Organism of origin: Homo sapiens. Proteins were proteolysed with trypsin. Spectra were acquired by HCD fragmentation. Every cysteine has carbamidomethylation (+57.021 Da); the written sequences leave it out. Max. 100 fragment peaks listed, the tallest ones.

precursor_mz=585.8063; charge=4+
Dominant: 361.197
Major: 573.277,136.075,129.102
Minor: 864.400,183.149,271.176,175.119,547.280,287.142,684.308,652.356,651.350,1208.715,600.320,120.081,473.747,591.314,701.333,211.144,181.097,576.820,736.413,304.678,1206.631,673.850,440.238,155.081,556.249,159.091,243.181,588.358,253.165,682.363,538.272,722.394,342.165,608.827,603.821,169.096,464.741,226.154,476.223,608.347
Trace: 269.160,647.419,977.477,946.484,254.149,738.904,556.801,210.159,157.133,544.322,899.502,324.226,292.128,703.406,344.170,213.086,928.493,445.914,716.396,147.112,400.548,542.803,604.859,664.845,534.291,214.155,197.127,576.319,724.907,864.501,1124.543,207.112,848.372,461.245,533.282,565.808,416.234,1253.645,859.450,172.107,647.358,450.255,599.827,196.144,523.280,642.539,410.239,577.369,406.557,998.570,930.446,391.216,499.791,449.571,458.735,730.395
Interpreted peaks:
Imm-F 120.081
Imm-Y 136.075
Imm-W 159.091
b(1) 172.107
y(1) 175.119
int PL-CO 183.149
int VP 197.127
int PL 211.144
int PD 213.086
a(2) 243.181
b(2)-H2O 253.165
b(2)-NH3 254.149
b(2) 271.176
y(4) 2+ 287.142
int YQ 292.128
int PLL 324.226
y(5)-H2O 2+ 342.165
y(2)-NH3 344.170
y(2) 361.197
y(3) 476.223
y(4)-NH3 556.249
b(9)-NH3 2+ 556.801
y(4) 573.277
b(5)-NH3 577.369
b(10)-H2O 2+ 599.827
b(10)-NH3 2+ 600.320
b(10) 2+ 608.827
b(11)-NH3 2+ 673.850
b(11) 2+ 682.363
y(5)-NH3 684.308
y(5) 701.333
int PLLHNF 722.394
b(12)-NH3 2+ 730.395
b(12) 2+ 738.904
y(6) 864.400
y(14) 2+ 930.446
y(7) 977.477
y(8) 1124.543
Possible sequences:
1. [+43.0058]-KVPLLHNFHSFLYQPDWR (0.99)
Modified residues: carbamylation on the N-terminus; Monoisotopic mass: 2339.1964 Da; Observed mass: 2339.196 Da